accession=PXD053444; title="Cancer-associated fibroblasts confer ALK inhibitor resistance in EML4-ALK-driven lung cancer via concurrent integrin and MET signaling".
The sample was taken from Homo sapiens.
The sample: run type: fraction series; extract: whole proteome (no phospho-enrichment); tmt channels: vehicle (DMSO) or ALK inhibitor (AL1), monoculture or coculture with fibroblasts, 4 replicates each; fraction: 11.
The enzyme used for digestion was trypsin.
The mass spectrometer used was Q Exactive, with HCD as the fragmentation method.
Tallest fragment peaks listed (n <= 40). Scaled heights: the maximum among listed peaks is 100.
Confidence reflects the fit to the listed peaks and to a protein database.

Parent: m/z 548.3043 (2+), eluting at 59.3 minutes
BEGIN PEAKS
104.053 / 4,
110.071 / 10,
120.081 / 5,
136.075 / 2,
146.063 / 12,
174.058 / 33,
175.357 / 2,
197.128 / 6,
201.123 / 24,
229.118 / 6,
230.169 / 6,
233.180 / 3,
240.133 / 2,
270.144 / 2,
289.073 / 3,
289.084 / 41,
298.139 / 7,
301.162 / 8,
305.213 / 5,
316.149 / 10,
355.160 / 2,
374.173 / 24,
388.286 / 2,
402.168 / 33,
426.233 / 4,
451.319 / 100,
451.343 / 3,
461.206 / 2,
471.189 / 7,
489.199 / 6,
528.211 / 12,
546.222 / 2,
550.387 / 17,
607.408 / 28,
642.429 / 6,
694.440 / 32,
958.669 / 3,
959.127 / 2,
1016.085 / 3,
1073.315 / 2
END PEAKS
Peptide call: [+42.0106]-MDISGVK[+304.2071]
Assignment confidence: strong, 85%
Competing matches: [+42.0106]-MDLSGVK[+304.2071] (very weak, 15%)
Modified residues: acetylation on the N-terminus and a TMTpro tag on K7
Chemical formula: C41[13C]7H83N9[15N]2O15S
Calculated mass: 1094.5966 Da
Mass error: -2.4 ppm
Explained intensity: 84%
Backbone bonds with an ion: 6 of 6
Neutral mass: 1094.594 Da
Residues whose order the peaks leave open: none
Matched peaks for the first candidate: y1 = 451.319 | y2 = 550.387 | y3 = 607.408 | y4 = 694.440 | b1 = 174.058 | b2 = 289.084 | b3 = 402.168 | b4 = 489.199 | b5 = 546.222 | b4-18 = 471.189 | b5-18 = 528.211 | a1 = 146.063 | a3 = 374.173 | a4 = 461.206 | internal IS = 201.123 | internal DI = 229.118 | internal DIS-18 = 298.139 | internal DIS = 316.149 | immonium M = 104.053 | tag ion = 305.213